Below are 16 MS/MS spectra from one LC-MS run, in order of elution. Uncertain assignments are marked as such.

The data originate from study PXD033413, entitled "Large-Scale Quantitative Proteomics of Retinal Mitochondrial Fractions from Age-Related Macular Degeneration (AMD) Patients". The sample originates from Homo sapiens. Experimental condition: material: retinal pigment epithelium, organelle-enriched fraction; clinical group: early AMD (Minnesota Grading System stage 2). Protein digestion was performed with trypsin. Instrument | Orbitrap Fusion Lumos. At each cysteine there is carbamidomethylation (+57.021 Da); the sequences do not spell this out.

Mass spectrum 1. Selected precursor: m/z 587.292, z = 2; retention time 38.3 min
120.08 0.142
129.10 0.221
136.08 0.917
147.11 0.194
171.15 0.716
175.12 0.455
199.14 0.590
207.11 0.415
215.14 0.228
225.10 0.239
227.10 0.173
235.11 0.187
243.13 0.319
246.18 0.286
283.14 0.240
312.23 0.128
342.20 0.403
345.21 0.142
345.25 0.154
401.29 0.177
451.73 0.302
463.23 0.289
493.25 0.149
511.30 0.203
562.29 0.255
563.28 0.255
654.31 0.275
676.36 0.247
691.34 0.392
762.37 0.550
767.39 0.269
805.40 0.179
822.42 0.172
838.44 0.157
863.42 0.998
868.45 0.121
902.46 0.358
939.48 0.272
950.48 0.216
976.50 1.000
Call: YATALYS[Formyl]AASK, 35% or YATALYSAAS[Formyl]K, 35% or none of these, 30%
The fragments leave the site open.
Assignments (best match):
147.11  y1 +K
654.31  y6
767.39  y7 +L
838.44  y8 +A
939.48  y9 +T
235.11  b2 +YA
129.10  y1-H2O
207.11  a2
136.08  imm. Y

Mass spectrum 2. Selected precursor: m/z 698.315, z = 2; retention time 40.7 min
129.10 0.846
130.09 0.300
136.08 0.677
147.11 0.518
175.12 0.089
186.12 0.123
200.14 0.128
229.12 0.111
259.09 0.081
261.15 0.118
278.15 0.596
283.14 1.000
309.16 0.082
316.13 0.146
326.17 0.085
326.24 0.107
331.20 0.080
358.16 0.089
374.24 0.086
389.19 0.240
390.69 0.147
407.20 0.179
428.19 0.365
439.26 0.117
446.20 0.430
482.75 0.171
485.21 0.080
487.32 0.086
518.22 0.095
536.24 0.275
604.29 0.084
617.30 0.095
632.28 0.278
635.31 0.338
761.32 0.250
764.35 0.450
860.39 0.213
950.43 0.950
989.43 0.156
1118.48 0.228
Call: YD[Dehydrated]GKWEVEEMK, 85% or none of these, 15%
Formula: C63H90N14O20S; From protein: Calnexin (CANX, P27824)
Assignments:
147.11  y1 +K
278.15  y2 +M
407.20  y3 +E
536.24  y4 +E
635.31  y5 +V
764.35  y6 +E
950.43  y7 +W
446.20  b4
632.28  b5 +W
761.32  b6 +E
860.39  b7 +V
989.43  b8 +E
1118.48  b9 +E
129.10  y1-H2O
130.09  y1-NH3
389.19  y3-H2O
518.22  y4-H2O
617.30  y5-H2O
428.19  b4-H2O
186.12  GK internal
229.12  EV internal
259.09  EE internal
283.14  D[Dehydrated]GK internal
316.13  WE internal
358.16  EVE internal
136.08  imm. Y

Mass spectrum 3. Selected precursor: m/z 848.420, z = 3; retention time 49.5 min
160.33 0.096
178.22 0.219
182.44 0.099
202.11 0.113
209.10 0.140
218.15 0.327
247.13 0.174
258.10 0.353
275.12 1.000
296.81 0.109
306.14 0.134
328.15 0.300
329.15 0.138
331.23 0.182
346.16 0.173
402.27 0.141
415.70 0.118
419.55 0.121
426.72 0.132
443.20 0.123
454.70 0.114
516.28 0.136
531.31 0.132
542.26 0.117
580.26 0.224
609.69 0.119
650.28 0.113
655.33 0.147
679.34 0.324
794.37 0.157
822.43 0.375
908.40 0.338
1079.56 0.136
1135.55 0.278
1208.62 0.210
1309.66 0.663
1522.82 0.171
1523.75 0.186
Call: HHAAYVNN[Deamidated]LNVTEEKYQEALAK, 75% or HHAAYVN[Deamidated]NLNVTEEKYQEALAK, 20%
The fragments leave the site open.
From protein: Superoxide dismutase [Mn], mitochondrial (SOD2, P04179)
Assignments (best match):
218.15  y2 +AK
331.23  y3 +L
402.27  y4 +A
531.31  y5 +E
822.43  y7 +YQ
1079.56  y9 +EK
1208.62  y10 +E
1309.66  y11 +T
655.33  y11^2
275.12  b2 +HH
346.16  b3 +A
209.10  b4^2 +A
580.26  b5 +Y
679.34  b6 +V
908.40  b8 +NN[Deamidated]
454.70  b8^2
1135.55  b10 +LN
328.15  b3-H2O
247.13  a2
306.14  AAY internal
329.15  VNN[Deamidated] internal
443.20  HAAY internal

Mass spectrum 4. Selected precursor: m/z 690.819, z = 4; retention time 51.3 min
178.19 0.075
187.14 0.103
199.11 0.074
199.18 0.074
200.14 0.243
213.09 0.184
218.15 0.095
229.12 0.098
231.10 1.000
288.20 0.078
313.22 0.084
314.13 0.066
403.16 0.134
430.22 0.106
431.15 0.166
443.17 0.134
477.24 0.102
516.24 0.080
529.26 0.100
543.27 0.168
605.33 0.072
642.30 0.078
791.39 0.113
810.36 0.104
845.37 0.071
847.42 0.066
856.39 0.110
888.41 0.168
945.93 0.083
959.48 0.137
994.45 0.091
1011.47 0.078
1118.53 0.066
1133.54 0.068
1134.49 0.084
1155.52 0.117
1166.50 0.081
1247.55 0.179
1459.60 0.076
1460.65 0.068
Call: AKIDDPTDSKPEDWDKPEHIPDPD, 90%
Formula: C120H178N30O45; From protein: Calreticulin (CALR, P27797)
Assignments:
231.10  y2 +PD
443.17  y4 +PD
200.14  b2 +AK
313.22  b3 +I
543.27  b5 +DD
213.09  y2-H2O
314.13  DPT internal
431.15  EDW internal
477.24  PEHI internal
529.26  PTDSK internal

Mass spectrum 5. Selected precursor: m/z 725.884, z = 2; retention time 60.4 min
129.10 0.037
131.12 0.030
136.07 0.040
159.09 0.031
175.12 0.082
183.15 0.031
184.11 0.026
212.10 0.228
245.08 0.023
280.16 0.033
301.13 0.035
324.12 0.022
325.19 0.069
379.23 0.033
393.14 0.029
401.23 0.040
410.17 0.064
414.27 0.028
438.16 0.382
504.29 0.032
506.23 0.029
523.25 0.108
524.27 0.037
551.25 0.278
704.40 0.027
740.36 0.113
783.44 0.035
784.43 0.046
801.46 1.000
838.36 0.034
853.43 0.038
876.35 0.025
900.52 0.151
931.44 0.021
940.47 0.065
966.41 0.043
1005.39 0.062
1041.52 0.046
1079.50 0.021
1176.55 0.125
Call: [Glu->pyro-Glu]-EDPNLVPSISNKR, 75% or none of these, 25%
Assignments:
175.12  y1 +R
504.29  y4 +SNK
704.40  y6 +SI
801.46  y7 +P
401.23  y7^2
900.52  y8 +V
324.12  b3 +[Glu->pyro-Glu]-EDP
438.16  b4 +N
551.25  b5 +L
783.44  y7-H2O
784.43  y7-NH3
410.17  a4
523.25  a5
184.11  PN-CO internal
212.10  PN internal
325.19  PNL internal

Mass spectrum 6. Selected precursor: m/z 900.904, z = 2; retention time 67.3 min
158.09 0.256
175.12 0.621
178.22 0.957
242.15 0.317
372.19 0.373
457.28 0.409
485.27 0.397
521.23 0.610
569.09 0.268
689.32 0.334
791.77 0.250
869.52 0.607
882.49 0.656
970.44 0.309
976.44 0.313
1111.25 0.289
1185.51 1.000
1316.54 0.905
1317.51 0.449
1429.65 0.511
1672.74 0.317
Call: KGADIMYTGT[Formyl]VDCWR, 20% or KGADIMYT[Formyl]GTVDCWR, 20% or none of these, 60%
The fragments leave the site open.
Assignments (best match):
175.12  y1 +R
521.23  y3 +CW
1185.51  y9
1316.54  y10 +M
1429.65  y11 +I
1672.74  y14 +GAD
372.19  b4
485.27  b5 +I
158.09  y1-NH3
457.28  a5

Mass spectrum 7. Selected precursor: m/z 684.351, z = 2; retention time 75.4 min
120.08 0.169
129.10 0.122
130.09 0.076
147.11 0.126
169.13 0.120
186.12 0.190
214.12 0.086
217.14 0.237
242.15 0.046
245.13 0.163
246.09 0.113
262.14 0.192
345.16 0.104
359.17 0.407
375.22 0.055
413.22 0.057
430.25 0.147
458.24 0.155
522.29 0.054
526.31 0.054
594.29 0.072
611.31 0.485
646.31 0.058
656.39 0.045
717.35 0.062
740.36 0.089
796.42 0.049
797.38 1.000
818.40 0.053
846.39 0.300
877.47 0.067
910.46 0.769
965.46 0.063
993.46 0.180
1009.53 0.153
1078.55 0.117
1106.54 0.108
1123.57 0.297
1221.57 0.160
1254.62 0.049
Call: IMNVIGEPID[Dehydrated]ER, 75% or IMNVIGEPIDE[Dehydrated]R, 5% or none of these, 20%
The fragments leave the site open.
From protein: ATP synthase F(1) complex subunit beta, mitochondrial (ATP5F1B, P06576)
Assignments (best match):
611.31  y5
740.36  y6 +E
797.38  y7 +G
910.46  y8 +I
1009.53  y9 +V
1123.57  y10 +N
1254.62  y11 +M
245.13  b2 +IM
359.17  b3 +N
458.24  b4 +V
594.29  y5-NH3
1106.54  y10-NH3
217.14  a2
430.25  a4
186.12  NV-CO internal
214.12  NV internal
246.09  MN internal
345.16  MNV internal

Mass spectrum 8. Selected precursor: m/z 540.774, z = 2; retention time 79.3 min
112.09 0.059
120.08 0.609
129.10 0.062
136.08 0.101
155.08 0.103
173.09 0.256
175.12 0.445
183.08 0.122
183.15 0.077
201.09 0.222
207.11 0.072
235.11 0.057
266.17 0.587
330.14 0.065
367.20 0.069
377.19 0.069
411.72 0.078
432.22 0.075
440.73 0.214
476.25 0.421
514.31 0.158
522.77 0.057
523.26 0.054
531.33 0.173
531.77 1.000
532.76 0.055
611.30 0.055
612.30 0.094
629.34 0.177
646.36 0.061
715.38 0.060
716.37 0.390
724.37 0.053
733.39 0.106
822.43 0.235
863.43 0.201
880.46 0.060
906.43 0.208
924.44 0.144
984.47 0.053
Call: EAFSDSLRR, 90% or EAFSDSIRR, 5%
These differ only by I and L, which have the same mass.
Formula: C45H73N15O16
Assignments (best match):
175.12  y1 +R
531.33  y4 +SLR
266.17  y4^2
646.36  y5 +D
733.39  y6 +S
367.20  y6^2
880.46  y7 +F
440.73  y7^2
476.25  y8^2 +A
201.09  b2 +EA
906.43  b8
514.31  y4-NH3
629.34  y5-NH3
715.38  y6-H2O
716.37  y6-NH3
863.43  y7-NH3
432.22  y7-NH3^2
183.08  b2-H2O
330.14  b3-H2O
173.09  a2
531.77  parent-H2O^2
207.11  FS-CO internal
235.11  FS internal
112.09  imm. R-NH3
120.08  imm. F

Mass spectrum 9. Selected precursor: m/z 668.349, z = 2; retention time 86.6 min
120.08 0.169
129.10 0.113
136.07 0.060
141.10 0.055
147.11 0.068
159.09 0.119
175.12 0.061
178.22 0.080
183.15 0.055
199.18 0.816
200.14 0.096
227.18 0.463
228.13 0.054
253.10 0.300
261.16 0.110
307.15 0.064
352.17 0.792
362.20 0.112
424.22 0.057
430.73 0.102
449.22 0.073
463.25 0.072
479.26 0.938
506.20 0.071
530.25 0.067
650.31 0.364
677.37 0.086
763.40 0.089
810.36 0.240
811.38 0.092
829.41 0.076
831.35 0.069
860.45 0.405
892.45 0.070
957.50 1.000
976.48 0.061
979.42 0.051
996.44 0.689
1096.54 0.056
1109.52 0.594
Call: LIIWD[Dehydrated]SYTTNK, 70% or LIIWDS[Dehydrated]YTTNK, 15% or none of these, 15%
The fragments leave the site open.
Assignments (best match):
147.11  y1 +K
261.16  y2 +N
362.20  y3 +T
463.25  y4 +T
810.36  y7 +D[Dehydrated]SY
996.44  y8 +W
1109.52  y9 +I
227.18  b2 +LI
129.10  y1-H2O
979.42  y8-NH3
199.18  a2
136.07  imm. Y
159.09  imm. W

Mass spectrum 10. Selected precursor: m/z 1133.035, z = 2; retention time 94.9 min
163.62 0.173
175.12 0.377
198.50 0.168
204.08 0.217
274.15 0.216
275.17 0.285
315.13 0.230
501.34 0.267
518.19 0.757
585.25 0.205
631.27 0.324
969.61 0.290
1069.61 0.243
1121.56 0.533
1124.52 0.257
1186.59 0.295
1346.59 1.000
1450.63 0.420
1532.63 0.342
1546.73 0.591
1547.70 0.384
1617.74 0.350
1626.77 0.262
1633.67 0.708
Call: QGEYGLASICN[Ammonia-loss]GGGGASAMLIQK, 35% or none of these, 65%
Assignments:
275.17  y2 +QK
501.34  y4 +LI
1186.59  y13
1346.59  y14 +C
1546.73  y16 +SI
1617.74  y17 +A
315.13  b3 +QGE
1633.67  b18
518.19  b5-NH3
631.27  b6-NH3
1124.52  parent-NH3^2

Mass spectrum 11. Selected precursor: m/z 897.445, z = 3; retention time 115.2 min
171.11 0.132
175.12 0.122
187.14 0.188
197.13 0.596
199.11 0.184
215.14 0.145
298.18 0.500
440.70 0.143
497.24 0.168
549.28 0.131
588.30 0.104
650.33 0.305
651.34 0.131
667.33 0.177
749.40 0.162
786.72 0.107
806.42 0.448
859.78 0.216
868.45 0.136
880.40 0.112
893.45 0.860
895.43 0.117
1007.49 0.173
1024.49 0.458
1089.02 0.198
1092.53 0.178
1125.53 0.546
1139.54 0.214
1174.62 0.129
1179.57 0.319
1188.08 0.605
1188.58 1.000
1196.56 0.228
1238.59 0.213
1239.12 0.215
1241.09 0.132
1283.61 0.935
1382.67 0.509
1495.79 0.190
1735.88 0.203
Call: LTTPTYGD[Dehydrated]LNHLVSATMSGVTTCLR, 80% or none of these, 20%
Assignments:
175.12  y1 +R
549.28  y4 +TCL
650.33  y5 +T
749.40  y6 +V
806.42  y7 +G
893.45  y8 +S
1024.49  y9 +M
1125.53  y10 +T
1196.56  y11 +A
1283.61  y12 +S
1382.67  y13 +V
1007.49  y19^2
1089.02  y20^2 +Y
1139.54  y21^2 +T
1188.08  y22^2 +P
1238.59  y23^2 +T
215.14  b2 +LT
1179.57  y22-NH3^2
197.13  b2-H2O
298.18  b3-H2O
187.14  a2
171.11  TP-CO internal
199.11  TP internal
1188.58  y22^2 M+1

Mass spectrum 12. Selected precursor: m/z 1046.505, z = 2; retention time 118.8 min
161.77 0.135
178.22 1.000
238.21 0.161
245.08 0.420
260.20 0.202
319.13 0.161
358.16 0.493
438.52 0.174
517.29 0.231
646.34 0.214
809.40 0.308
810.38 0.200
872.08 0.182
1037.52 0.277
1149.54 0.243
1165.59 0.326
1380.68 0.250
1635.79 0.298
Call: EDLVQQDVQDLYEAGELK, 99%
Formula: C90H142N22O35; From protein: Annexin A6 (ANXA6, P08133)
Assignments:
260.20  y2 +LK
517.29  y5 +AGE
646.34  y6 +E
809.40  y7 +Y
1037.52  y9 +DL
1165.59  y10 +Q
1635.79  y14
245.08  b2 +ED
358.16  b3 +L

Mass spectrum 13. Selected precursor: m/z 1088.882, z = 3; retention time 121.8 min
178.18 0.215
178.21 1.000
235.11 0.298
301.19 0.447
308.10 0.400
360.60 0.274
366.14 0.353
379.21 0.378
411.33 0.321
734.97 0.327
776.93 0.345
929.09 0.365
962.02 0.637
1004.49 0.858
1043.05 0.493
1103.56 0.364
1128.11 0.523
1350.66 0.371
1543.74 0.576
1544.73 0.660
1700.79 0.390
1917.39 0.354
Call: YAMVVCGDIAVYPSGNARPTGGAGAVAMLIGPK selected as M+1, 60% or none of these, 40%
Assignments:
301.19  y3 +GPK
1043.05  y22^2
1128.11  y24^2 +AV
1350.66  y28^2
235.11  b2 +YA
366.14  b3 +M

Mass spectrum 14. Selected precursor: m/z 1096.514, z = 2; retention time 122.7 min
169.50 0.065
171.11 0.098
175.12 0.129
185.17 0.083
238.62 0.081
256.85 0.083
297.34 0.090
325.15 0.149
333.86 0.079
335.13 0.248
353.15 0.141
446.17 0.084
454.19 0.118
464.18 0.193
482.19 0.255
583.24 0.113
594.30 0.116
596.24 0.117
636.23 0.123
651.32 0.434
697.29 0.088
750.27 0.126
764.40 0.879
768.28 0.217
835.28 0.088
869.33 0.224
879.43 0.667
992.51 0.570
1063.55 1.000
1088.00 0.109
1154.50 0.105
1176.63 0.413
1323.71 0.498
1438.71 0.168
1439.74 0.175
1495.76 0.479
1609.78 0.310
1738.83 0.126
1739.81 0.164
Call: TPD[Dehydrated]GTENGDFLALDLGGTNFR, 60% or T[Dehydrated]PDGTENGDFLALDLGGTNFR, 25% or none of these, 15%
The fragments leave the site open.
From protein: Hexokinase-1 (HK1, P19367)
Assignments (best match):
175.12  y1 +R
594.30  y5
651.32  y6 +G
764.40  y7 +L
879.43  y8 +D
992.51  y9 +L
1063.55  y10 +A
1176.63  y11 +L
1323.71  y12 +F
1495.76  y14 +GD
1609.78  y15 +N
1738.83  y16 +E
353.15  b4
454.19  b5 +T
583.24  b6 +E
869.33  b9 +NGD
335.13  b4-H2O
171.11  a2
325.15  a4
1088.00  parent-NH3^2
482.19  PD[Dehydrated]GTE internal

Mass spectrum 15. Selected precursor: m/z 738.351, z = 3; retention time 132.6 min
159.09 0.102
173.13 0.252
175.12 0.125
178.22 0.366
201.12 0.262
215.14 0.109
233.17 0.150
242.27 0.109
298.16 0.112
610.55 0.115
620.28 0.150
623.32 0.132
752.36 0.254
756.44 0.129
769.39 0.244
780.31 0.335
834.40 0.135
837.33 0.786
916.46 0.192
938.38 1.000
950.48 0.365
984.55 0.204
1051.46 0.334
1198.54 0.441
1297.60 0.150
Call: QSLPASNAFVFITGCD[Dehydrated]SGFGR, 30% or QSLPASNAFVFITGCDS[Dehydrated]GFGR, 5% or none of these, 65%
The fragments leave the site open.
Assignments (best match):
175.12  y1 +R
620.28  y6
780.31  y7 +C
837.33  y8 +G
938.38  y9 +T
1051.46  y10 +I
1198.54  y11 +F
1297.60  y12 +V
769.39  b8
916.46  b9 +F
752.36  b8-NH3
173.13  SL-CO internal
201.12  SL internal
215.14  IT internal

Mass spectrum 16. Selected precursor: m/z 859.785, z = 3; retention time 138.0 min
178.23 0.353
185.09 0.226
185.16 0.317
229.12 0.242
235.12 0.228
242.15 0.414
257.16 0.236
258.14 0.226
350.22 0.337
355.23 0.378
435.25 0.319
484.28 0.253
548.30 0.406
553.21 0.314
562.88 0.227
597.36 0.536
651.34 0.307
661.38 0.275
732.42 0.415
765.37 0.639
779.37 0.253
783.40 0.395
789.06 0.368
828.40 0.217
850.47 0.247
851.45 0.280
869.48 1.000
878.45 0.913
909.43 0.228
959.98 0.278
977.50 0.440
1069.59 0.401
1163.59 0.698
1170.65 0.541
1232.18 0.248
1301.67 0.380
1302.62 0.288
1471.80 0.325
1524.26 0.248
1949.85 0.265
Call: VIHD[Dehydrated]NFGIVEGLMTTVHAITATQK, 85% or none of these, 15%
Formula: C115H185N31O34S; From protein: Glyceraldehyde-3-phosphate dehydrogenase (GAPDH, P04406)
Assignments:
548.30  y5
661.38  y6 +I
732.42  y7 +A
869.48  y8 +H
435.25  y8^2
1069.59  y10 +TV
1170.65  y11 +T
1301.67  y12 +M
651.34  y12^2
1471.80  y14 +GL
850.47  y16^2 +VE
789.06  y22^3
350.22  b3 +VIH
765.37  b7
878.45  b8 +I
977.50  b9 +V
1163.59  b11 +EG
257.16  y2-H2O
258.14  y2-NH3
185.16  a2
229.12  VE internal